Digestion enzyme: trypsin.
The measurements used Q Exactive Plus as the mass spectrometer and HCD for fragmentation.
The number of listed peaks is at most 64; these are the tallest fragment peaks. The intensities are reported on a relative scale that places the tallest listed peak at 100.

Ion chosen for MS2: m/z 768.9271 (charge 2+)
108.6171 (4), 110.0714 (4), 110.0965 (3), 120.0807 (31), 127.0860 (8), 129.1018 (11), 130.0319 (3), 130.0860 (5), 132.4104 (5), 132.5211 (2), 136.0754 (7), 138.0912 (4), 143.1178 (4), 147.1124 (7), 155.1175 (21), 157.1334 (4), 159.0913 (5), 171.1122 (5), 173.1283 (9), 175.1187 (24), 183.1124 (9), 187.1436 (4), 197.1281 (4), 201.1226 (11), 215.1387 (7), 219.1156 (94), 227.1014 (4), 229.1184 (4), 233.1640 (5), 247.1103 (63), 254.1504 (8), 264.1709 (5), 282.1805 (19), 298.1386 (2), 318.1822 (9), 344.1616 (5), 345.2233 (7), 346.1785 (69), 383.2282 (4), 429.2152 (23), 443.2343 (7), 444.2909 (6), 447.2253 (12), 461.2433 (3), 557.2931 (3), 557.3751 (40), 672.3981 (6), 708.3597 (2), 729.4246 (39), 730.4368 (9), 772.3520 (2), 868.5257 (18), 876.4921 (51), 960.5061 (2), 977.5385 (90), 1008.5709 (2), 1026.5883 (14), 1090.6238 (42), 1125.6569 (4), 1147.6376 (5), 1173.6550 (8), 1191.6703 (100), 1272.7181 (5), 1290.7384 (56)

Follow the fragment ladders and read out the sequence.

From precursor m/z 768.9271 and charge 2+, the neutral mass comes to 1535.840 Da.

For the y series, read from the C-terminus and start from water plus a proton (19.018):
y1 175.1187: +156.1009 = R
y3 345.2233: +170.1046 = perhaps A + V, or G + L/I (order unknown)
y4 444.2909: +99.0676 = V
y5 557.3751: +113.0842 = L/I
y6 672.3981: +115.0230 = D
y7 729.4246: +57.0265 = G
y8 876.4921: +147.0675 = F
y9 977.5385: +101.0464 = T
y10 1090.6238: +113.0853 = L/I
y11 1191.6703: +101.0465 = T
y12 1290.7384: +99.0681 = V
The gap from the last y ion to the whole peptide (MH+) is 246.11, which corresponds to perhaps M(+15.99) + V (order unknown)

b ladder (N-terminus first), start = proton (1.007):
b2 247.1103: +246.1030 = perhaps M(+15.99) + V (order unknown)
b3 346.1785: +99.0682 = V
b4 447.2253: +101.0468 = T

Result: <246.1030>VTLTFGDLV<170.1046>R, incomplete where a mass is shown. L is written for L/I.

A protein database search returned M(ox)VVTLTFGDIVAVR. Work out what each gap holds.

The gap of 246.1030 is M(ox)V, calculated 246.104.
The gap of 170.1046 is AV, calculated 170.106.
Its calculated mass is 1535.838 Da, and the precursor gives 1535.840.

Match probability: 0.99
Fragment annotation: 1191.6703 [y11] | 219.1156 [a2] | 977.5385 [y9] | 346.1785 [b3] | 247.1103 [b2] | 1290.7384 [y12] | 876.4921 [y8] | 1090.6238 [y10] | 557.3751 [y5] | 729.4246 [y7] | 120.0807 [immonium F] | 175.1187 [y1] | 429.2152 [b4-H2O] | 282.1805 [b3-CH4SO] | 447.2253 [b4] | 201.1226 [int VT] | 183.1124 [b2-CH4SO] | 173.1283 [int VT-CO] | 318.1822 [a3] | 1173.6550 [y11-H2O] | 215.1387 [int TL] | 345.2233 [y3] | 444.2909 [y4] | 672.3981 [y6] | 171.1122 [int VA] | 1272.7181 [y12-H2O] | 143.1178 [int VA-CO] | 187.1436 [int TL-CO] | 197.1281 [int TL-H2O] | 383.2282 [b4-CH4SO] | 229.1184 [int DI] | 960.5061 [y9-NH3]